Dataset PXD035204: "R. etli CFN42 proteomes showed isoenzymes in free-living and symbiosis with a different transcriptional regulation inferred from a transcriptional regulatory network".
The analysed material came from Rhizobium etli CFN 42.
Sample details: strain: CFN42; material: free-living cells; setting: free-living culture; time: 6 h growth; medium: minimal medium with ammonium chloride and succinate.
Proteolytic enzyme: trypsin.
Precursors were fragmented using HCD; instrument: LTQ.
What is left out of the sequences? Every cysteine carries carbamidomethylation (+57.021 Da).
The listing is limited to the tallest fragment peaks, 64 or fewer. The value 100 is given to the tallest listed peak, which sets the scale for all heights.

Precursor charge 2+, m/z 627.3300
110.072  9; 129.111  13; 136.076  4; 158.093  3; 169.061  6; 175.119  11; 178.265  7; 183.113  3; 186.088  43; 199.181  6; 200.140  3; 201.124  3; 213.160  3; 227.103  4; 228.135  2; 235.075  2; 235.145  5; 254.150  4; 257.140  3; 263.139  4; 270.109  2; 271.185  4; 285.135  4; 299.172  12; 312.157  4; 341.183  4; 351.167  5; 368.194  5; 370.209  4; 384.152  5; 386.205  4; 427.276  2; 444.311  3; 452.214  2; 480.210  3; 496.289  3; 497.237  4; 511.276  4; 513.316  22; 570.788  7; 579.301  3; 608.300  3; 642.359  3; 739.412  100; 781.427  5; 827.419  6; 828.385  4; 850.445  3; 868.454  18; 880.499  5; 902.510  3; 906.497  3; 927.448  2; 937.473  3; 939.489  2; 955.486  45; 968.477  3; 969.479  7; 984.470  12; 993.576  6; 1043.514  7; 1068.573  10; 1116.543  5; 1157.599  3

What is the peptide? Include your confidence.
  ANLSEPEPQLR (confidence 99%)

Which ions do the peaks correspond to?
a2 = 158.093, b2-NH3 = 169.061, y1 = 175.119, internal LS-H2O = 183.113, b2 = 186.088, internal NL-CO = 200.140, internal LS = 201.124, internal EP = 227.103, internal NL = 228.135, b3 = 299.172, b4-H2O = 368.194, y6^2 = 370.209, b4 = 386.205, internal PEPQ = 452.214, y4-NH3 = 496.289, b5-H2O = 497.237, y4 = 513.316, y5 = 642.359, y6 = 739.412, y7-H2O = 850.445, y7 = 868.454, y8-H2O = 937.473, y8 = 955.486, y9 = 1068.573

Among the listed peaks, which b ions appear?
b2, b3 and b4.